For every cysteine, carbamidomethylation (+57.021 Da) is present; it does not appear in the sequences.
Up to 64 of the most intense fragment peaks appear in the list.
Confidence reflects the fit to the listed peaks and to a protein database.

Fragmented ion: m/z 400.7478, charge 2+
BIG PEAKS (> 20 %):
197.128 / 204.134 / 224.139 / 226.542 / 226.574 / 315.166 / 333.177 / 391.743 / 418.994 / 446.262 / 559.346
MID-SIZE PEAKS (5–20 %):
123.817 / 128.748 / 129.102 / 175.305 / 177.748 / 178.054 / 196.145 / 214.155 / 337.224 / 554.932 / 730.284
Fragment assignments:
y2	204.134
y3	333.177
y4	446.262
y5	559.346
y1-H2O	129.102
y3-H2O	315.166
b2-H2O	224.139
b3-H2O	337.224
a2	214.155
prec-H2O 2+	391.743
Match: QLIIEGK
Reliability: 0.80
Alternatives: QLLLEGK [0.20]
Precursor neutral mass: 799.481 Da

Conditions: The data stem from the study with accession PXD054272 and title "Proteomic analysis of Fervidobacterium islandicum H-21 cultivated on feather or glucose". Sample organism: Fervidobacterium islandicum. Experimental condition: strain: H-21; genome: CP126499. enzyme=trypsin. Instrument = Orbitrap Exploris 480.